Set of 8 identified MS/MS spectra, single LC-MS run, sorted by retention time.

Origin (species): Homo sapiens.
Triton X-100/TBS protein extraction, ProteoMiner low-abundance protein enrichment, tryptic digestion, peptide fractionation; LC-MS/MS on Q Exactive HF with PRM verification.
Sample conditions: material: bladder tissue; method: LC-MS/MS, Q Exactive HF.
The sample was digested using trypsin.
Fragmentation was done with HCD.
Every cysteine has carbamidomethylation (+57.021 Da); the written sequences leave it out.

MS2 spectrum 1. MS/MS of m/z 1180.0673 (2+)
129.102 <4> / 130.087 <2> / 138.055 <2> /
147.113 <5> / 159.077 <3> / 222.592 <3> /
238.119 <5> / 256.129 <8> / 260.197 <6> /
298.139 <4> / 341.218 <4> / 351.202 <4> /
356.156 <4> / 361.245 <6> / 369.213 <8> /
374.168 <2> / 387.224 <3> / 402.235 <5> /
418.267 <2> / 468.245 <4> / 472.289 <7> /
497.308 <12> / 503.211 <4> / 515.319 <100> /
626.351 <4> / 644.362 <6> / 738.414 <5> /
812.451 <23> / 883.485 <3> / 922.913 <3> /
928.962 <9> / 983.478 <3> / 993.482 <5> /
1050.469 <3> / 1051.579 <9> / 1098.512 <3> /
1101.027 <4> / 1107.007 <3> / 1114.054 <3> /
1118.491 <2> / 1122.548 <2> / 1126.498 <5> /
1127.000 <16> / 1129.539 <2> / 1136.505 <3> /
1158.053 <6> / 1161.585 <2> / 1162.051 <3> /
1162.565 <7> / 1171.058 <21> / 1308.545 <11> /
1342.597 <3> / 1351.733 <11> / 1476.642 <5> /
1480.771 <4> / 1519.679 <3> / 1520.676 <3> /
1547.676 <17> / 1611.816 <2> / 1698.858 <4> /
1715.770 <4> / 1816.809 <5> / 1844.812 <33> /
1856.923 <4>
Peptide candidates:
1) TGSQEGTSMEGSRPAAPAEPGTLK (0.99)
Modified residues: none
Matched intensity: 80%
Order taken from the database: S3-Q4, G6-T7, G11-R13, P14-A15, P17-A18
Identified fragments: y1-H2O at 129.102, y1-NH3 at 130.087, y1 at 147.113, b2 at 159.077, int. PGT-H2O at 238.119, int. PGT at 256.129, y2 at 260.197, int. PAE at 298.139, b4-H2O at 356.156, y3 at 361.245, int. PGTL at 369.213, b4 at 374.168, y4 at 418.267, y5-H2O at 497.308, b5 at 503.211, y5 at 515.319, y6-H2O at 626.351, y6 at 644.362, y8 at 812.451, y9 at 883.485, b19++ at 922.913, y19++ at 928.962, y20++ at 993.482, b22++ at 1050.469, y11 at 1051.579, y22++ at 1101.027, b23++ at 1107.007, y23++ at 1129.539, parent-H2O++ at 1171.058, b13 at 1308.545, y14 at 1351.733, b15 at 1476.642, y15 at 1480.771, a16 at 1519.679, a16 isotope at 1520.676, b16 at 1547.676, y16 at 1611.816, y17 at 1698.858, b18 at 1715.770, a19 at 1816.809, b19 at 1844.812, y19 at 1856.923

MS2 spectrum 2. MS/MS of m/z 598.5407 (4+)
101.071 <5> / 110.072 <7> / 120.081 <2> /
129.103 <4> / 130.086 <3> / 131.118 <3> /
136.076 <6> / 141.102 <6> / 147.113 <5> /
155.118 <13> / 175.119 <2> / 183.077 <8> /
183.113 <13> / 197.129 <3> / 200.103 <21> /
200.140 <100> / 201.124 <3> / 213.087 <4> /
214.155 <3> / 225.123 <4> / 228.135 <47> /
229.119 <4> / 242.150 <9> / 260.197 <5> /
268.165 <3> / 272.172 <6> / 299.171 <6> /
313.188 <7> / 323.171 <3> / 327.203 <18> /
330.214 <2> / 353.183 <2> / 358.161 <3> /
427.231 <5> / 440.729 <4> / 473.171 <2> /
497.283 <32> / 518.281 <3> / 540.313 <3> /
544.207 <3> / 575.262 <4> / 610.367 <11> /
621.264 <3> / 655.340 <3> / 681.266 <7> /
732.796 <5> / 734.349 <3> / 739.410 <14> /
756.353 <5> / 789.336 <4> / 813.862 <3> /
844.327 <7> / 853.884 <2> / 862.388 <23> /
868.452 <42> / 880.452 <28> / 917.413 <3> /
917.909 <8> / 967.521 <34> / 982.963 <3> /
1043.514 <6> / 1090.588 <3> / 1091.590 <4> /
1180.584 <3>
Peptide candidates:
1) NIAQLQPDMEAHYPGAHEELK (0.99)
Modified residues: none
Matched intensity: 58%
Order taken from the database: N1-I2, M9-A11, P14-A16
Identified fragments: immonium Q at 101.071, immonium H at 110.072, y1-H2O at 129.103, y1-NH3 at 130.086, immonium Y at 136.076, y1 at 147.113, int. AQ at 200.103, a2 at 200.140, int. PD at 213.087, int. QL-CO at 214.155, b2 at 228.135, int. QL at 242.150, y2 at 260.197, b3 at 299.171, int. IAQ at 313.188, b4 at 427.231, y8++ at 440.729, int. PDME at 473.171, y4 at 518.281, b5 at 540.313, int. PDMEA at 544.207, y15+++ at 575.262, int. PGAHEE at 621.264, y5 at 655.340, int. PDMEAH at 681.266, b13++ at 756.353, y14++ at 813.862, y15-NH3++ at 853.884, y15++ at 862.388, b8 at 880.452, y16-H2O++ at 917.413, y16-NH3++ at 917.909, y17++ at 982.963, y9 at 1043.514, y10 at 1180.584

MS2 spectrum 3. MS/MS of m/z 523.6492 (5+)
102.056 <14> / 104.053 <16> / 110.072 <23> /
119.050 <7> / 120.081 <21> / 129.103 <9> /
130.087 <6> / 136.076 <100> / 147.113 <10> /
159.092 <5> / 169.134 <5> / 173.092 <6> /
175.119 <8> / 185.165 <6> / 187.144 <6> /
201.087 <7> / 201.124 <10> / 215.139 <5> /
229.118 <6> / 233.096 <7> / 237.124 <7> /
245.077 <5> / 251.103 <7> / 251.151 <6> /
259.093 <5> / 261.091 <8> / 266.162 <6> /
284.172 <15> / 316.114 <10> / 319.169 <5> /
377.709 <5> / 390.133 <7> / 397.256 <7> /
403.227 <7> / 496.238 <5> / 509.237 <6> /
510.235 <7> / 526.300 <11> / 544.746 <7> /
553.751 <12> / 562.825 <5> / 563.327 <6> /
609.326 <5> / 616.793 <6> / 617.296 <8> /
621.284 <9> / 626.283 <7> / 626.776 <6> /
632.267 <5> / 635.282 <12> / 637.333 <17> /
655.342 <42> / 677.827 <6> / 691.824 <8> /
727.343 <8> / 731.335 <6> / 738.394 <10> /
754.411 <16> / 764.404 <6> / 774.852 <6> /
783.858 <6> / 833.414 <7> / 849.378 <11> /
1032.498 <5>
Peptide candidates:
1) MEEILHEHSYIAEDYVEELHK (0.99)
Modified residues: none
Matched intensity: 75%
Order taken from the database: M1-E2, I4-H8
Identified fragments: immonium E at 102.056, immonium M at 104.053, immonium H at 110.072, y1-H2O at 129.103, y1-NH3 at 130.087, immonium Y at 136.076, y1 at 147.113, int. AE-CO at 173.092, int. AE at 201.087, int. VE-CO at 201.124, int. VE at 229.118, a2 at 233.096, int. ED at 245.077, int. SY at 251.103, int. LH at 251.151, int. EE at 259.093, b2 at 261.091, y2-H2O at 266.162, y2 at 284.172, int. AED at 316.114, y5-H2O++ at 319.169, y6++ at 377.709, b3 at 390.133, y3 at 397.256, int. EELH at 509.237, b8++ at 510.235, y4 at 526.300, b9-H2O++ at 544.746, b9++ at 553.751, y10++ at 616.793, y10++ isotope at 617.296, b10-H2O++ at 626.283, b10++ at 635.282, y5-H2O at 637.333, y5 at 655.342, b11++ at 691.824, b12++ at 727.343, y6 at 754.411, b14++ at 849.378, y8 at 1032.498

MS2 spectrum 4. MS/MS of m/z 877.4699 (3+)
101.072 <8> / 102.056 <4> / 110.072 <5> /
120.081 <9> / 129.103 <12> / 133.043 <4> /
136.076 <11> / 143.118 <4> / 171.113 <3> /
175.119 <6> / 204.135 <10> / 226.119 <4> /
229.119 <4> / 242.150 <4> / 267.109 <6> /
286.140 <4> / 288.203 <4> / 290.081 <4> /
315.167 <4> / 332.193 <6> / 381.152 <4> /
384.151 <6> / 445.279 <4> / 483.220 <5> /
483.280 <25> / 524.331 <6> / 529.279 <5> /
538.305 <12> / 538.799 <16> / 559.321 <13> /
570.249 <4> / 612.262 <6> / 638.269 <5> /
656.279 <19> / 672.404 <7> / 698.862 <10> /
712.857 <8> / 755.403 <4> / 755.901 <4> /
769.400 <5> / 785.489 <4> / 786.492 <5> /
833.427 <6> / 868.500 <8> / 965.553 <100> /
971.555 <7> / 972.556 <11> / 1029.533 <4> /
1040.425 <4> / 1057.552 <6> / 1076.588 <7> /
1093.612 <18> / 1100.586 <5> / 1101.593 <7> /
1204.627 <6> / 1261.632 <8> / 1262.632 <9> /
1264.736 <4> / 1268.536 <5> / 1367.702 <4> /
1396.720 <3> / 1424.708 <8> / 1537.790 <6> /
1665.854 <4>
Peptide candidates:
1) KLKDDQTLDFYGIQPGSTVHVLR (0.90)
Modified residues: none
Matched intensity: 59%
Order taken from the database: K1-D9, Y11-G12, G16-V19, H20-V21
Identified fragments: immonium Q at 101.072, immonium H at 110.072, immonium F at 120.081, immonium Y at 136.076, int. GI-CO at 143.118, int. GI at 171.113, y1 at 175.119, int. QP at 226.119, int. LD at 229.119, int. IQ at 242.150, y2 at 288.203, y9++ at 483.280, y4 at 524.331, b9++ at 529.279, y10-H2O++ at 538.305, y10-NH3++ at 538.799, b12++ at 712.857, b13++ at 769.400, b14++ at 833.427, y8 at 868.500, y9 at 965.553, b9 at 1057.552, y10-NH3 at 1076.588, y10 at 1093.612, b10 at 1204.627, a12 at 1396.720, b12 at 1424.708, b13 at 1537.790, b14 at 1665.854

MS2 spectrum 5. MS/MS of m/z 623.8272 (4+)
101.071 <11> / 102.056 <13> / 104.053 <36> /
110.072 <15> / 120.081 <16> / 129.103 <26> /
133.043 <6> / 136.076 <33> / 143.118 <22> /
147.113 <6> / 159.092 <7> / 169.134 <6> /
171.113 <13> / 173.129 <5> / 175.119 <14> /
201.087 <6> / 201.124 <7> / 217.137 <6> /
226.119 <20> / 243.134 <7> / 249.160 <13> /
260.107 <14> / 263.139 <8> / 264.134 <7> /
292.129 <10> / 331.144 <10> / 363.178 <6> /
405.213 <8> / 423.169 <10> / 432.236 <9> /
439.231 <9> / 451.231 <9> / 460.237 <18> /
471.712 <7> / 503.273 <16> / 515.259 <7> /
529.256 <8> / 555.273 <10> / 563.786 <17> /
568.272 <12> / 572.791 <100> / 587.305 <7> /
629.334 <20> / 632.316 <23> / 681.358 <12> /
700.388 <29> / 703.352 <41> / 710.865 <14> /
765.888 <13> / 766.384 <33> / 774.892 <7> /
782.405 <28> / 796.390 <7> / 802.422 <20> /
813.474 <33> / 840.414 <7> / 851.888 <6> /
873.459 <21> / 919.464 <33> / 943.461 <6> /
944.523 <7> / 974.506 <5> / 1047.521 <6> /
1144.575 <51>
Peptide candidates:
1) IKESLELMQYLPQHTIETYR (0.98)
Modified residues: none
Matched intensity: 66%
Order taken from the database: I1-E6, T18-Y19
Identified fragments: immonium Q at 101.071, immonium E at 102.056, immonium M at 104.053, immonium H at 110.072, immonium Y at 136.076, int. SL-CO at 173.129, y1 at 175.119, int. SL at 201.124, int. PQ at 226.119, int. LE at 243.134, int. MQ at 260.107, int. QY-CO at 264.134, int. QY at 292.129, int. PQH at 363.178, int. QYL at 405.213, int. MQY at 423.169, y3 at 439.231, y7-H2O++ at 451.231, y7++ at 460.237, y8-H2O++ at 515.259, y9-H2O++ at 563.786, y4 at 568.272, y9++ at 572.791, y10++ at 629.334, y5 at 681.358, b6 at 700.388, y11++ at 710.865, y12-H2O++ at 765.888, y12-NH3++ at 766.384, y12++ at 774.892, y6 at 782.405, b7 at 813.474, y13++ at 840.414, y7 at 919.464, y8 at 1047.521, y9 at 1144.575

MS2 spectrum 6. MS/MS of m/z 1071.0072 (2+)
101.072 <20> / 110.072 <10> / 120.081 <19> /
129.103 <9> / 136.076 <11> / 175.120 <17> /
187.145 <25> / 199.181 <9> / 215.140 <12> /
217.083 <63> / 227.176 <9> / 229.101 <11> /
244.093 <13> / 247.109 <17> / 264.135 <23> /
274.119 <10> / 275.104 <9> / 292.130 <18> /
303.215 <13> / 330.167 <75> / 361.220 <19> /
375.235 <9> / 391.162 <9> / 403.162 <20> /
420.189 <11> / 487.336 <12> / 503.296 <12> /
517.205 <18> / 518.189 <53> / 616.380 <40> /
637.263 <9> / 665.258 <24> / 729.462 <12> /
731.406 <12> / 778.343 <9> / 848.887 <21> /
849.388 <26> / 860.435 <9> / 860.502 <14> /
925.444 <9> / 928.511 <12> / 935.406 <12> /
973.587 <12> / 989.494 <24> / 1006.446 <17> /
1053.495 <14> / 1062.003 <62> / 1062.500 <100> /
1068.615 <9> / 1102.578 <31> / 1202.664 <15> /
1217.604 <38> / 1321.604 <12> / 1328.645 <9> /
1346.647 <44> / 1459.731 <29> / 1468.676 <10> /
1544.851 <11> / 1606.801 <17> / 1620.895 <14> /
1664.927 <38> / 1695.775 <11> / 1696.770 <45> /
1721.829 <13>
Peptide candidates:
1) QYQDFLEDLEEDEAIRK (0.99)
Modified residues: none
Matched intensity: 54%
Order taken from the database: Q1-Y2, A14-I15, R16-K17
Identified fragments: a1 at 101.072, immonium F at 120.081, y1-H2O at 129.103, immonium Y at 136.076, int. QD at 244.093, a2 at 264.135, b2-H2O at 274.119, b2-NH3 at 275.104, b2 at 292.130, y2 at 303.215, int. QDF at 391.162, b3-NH3 at 403.162, b3 at 420.189, y4 at 487.336, b4-H2O at 517.205, b4-NH3 at 518.189, y5 at 616.380, b5-NH3 at 665.258, y6 at 731.406, b6-NH3 at 778.343, y15++ at 925.444, y8 at 989.494, parent-H2O++ at 1062.003, parent-NH3++ at 1062.500, y9 at 1102.578, y10 at 1217.604, y11-H2O at 1328.645, y11 at 1346.647, y12 at 1459.731, y13 at 1606.801, y14 at 1721.829

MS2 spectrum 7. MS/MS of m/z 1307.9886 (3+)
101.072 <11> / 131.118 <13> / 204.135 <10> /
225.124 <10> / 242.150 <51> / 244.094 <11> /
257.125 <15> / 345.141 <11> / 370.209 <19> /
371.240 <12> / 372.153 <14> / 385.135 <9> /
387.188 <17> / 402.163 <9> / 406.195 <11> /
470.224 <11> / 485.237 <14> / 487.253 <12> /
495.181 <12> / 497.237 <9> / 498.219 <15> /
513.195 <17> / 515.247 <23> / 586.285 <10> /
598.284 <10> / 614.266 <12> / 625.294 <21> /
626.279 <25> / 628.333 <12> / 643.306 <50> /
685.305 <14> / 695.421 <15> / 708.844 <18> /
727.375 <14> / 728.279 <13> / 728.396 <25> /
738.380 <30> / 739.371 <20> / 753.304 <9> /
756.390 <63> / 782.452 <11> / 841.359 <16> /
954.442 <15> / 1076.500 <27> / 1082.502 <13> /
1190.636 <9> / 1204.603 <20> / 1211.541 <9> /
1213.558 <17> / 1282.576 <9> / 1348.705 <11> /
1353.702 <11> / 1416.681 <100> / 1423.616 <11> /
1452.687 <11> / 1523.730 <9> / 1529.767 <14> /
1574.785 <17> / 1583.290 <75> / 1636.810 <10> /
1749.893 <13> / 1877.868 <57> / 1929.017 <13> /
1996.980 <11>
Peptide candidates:
1) IQQDTGIPEEDQELLQEAGLALIPDKPATQCISDGK picked at isotope +1 (0.90)
Modified residues: only the fixed ones
Matched intensity: 61%
Order taken from the database: I1-Q2, P8-L22, P24-D25, P27-I32, S33-D34, G35-K36
Identified fragments: immonium Q at 101.072, y2 at 204.135, b2-NH3 at 225.124, b2 at 242.150, int. QD at 244.094, int. QQ at 257.125, int. QDT at 345.141, b3 at 370.209, int. QQD at 372.153, int. DTGI at 387.188, int. QDTG at 402.163, y4 at 406.195, b4 at 485.237, b5 at 586.285, b6-H2O at 625.294, b6-NH3 at 626.279, b6 at 643.306, y13++ at 708.844, int. PEEDQE at 728.279, a7 at 728.396, b7-H2O at 738.380, b7-NH3 at 739.371, b7 at 756.390, y10 at 1076.500, y11 at 1204.603, y13 at 1416.681, y14 at 1529.767, y29-NH3++ at 1574.785, y29++ at 1583.290

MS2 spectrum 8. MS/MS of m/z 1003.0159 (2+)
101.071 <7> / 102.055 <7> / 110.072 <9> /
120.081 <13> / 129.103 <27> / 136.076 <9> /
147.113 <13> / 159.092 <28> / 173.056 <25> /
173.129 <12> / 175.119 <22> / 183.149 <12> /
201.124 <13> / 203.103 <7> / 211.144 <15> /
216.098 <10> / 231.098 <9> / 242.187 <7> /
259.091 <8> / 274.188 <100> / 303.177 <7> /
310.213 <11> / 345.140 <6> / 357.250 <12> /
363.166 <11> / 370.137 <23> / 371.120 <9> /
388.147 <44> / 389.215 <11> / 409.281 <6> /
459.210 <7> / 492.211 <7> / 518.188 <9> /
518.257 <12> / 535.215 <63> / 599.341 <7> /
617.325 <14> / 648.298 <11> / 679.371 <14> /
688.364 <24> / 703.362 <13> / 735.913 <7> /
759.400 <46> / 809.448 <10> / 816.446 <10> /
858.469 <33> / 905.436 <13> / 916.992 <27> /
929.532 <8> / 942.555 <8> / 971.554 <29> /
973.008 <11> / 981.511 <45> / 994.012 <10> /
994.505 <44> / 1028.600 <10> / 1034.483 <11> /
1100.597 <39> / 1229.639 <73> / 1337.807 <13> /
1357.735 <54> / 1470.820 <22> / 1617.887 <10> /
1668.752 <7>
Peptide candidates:
1) (+43.01)-ESQFLKEELVAAVEDVR (0.99)
Modified residues: carbamylation on the N-terminus
Matched intensity: 72%
Order taken from the database: S2-Q3
Identified fragments: immonium Q at 101.071, immonium E at 102.055, immonium F at 120.081, b1 at 173.056, y1 at 175.119, int. SQ at 216.098, int. EE-CO at 231.098, int. LK at 242.187, int. EE at 259.091, y2 at 274.188, int. SQF at 363.166, b3-H2O at 370.137, b3-NH3 at 371.120, b3 at 388.147, y3 at 389.215, b4-NH3 at 518.188, y4 at 518.257, b4 at 535.215, y5 at 617.325, b5 at 648.298, y12++ at 679.371, y6 at 688.364, y13++ at 735.913, y7 at 759.400, y14++ at 809.448, y8 at 858.469, b7 at 905.436, y16++ at 916.992, y9 at 971.554, parent-H2O++ at 994.012, parent-NH3++ at 994.505, b8 at 1034.483, y10 at 1100.597, y11 at 1229.639, y12 at 1357.735, y13 at 1470.820, y14 at 1617.887